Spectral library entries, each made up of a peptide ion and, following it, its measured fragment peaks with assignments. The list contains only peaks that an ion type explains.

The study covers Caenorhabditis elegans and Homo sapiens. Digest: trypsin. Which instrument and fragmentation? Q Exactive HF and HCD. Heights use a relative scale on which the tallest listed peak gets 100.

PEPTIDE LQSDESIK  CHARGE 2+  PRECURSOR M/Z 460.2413
84.044 1 (imm E-H2O)
84.081 3 (imm K-NH3)
86.097 100 (imm L/I)
101.071 3 (imm Q)
102.055 3 (imm E)
129.102 9 (y1-H2O)
130.086 7 (y1-NH3)
147.113 17 (y1)
173.129 2 (int(SI-CO))
189.086 1 (int(ES-CO))
199.071 2 (int(ES-H2O))
201.123 2 (int(SI))
203.067 6 (int(SD))
214.154 1 (a2)
216.097 2 (int(QS))
217.082 3 (int(ES))
225.124 8 (b2-NH3)
242.150 9 (b2)
245.077 3 (int(DE))
260.197 6 (y2)
312.154 2 (b3-NH3)
314.097 4 (int(SDE-H2O))
330.667 1 (y6-H2O++)
332.107 5 (int(SDE))
347.228 10 (y3)
394.692 6 (y7-H2O++)
419.141 8 (int(SDES))
458.258 4 (y4-H2O)
476.273 8 (y4)
573.286 2 (y5-H2O)
591.301 3 (y5)
678.330 25 (y6)
788.381 2 (y7-H2O)
789.364 10 (y7-NH3)
806.392 5 (y7)
Confidence: 0.99

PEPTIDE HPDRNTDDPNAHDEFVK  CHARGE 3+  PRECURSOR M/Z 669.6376
147.113 100 (y1)
235.120 18 (b2)
246.183 18 (y2)
393.251 21 (y3)
467.196 15 (b8-H2O++)
476.200 60 (b8++)
522.296 17 (y4)
528.760 19 (y9++)
807.835 14 (b14++)
836.374 17 (b7)
935.425 37 (y16++)
951.398 45 (b8)
1056.518 31 (y9)
Confidence: 0.99

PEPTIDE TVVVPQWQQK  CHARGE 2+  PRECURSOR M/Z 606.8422
84.082 2 (imm K-NH3)
101.071 6 (imm Q)
129.102 7 (y1-H2O)
130.086 2 (y1-NH3)
147.113 7 (y1)
171.149 13 (int(VV-CO))
173.129 83 (a2)
198.124 2 (int(PQ-CO))
199.144 7 (int(VV))
201.123 100 (b2)
226.119 18 (int(PQ))
257.126 1 (int(QQ))
257.161 2 (y2-H2O)
258.145 3 (y2-NH3)
275.171 4 (y2)
282.181 4 (b3-H2O)
300.192 47 (b3)
315.145 4 (int(QW))
371.264 2 (a4)
385.220 5 (y3-H2O)
386.203 6 (y3-NH3)
399.201 3 (y6-NH3++)
399.261 2 (b4)
403.230 6 (y3)
407.714 20 (y6++)
412.198 7 (int(PQW))
443.205 3 (int(QWQ))
540.257 11 (int(PQWQ))
572.284 2 (y4-NH3)
589.309 19 (y4)
668.319 5 (int(PQWQQ))
700.338 3 (y5-NH3)
717.369 4 (y5)
797.396 4 (y6-NH3)
814.422 61 (y6)
913.490 9 (y7)
1012.560 7 (y8)
Confidence: 0.99

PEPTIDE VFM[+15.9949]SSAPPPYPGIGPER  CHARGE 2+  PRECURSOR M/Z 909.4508
136.076 9 (imm Y)
155.081 4 (int(PG))
169.097 4 (int(AP))
175.119 10 (y1)
217.064 4 (int(M[+15.9949]S-H2O))
235.075 11 (int(M[+15.9949]S))
247.145 5 (b2)
295.111 9 (int(FM[+15.9949]))
382.142 5 (int(FM[+15.9949]S))
394.180 7 (b3)
455.228 7 (int(PPPY))
458.232 5 (y4)
541.786 25 (y10++)
590.312 21 (y11++)
725.399 16 (y7)
985.503 12 (y9)
1082.566 17 (y10)
1162.593 5 (y11-NH3)
1179.615 100 (y11)
1250.646 14 (y12)
Confidence: 0.99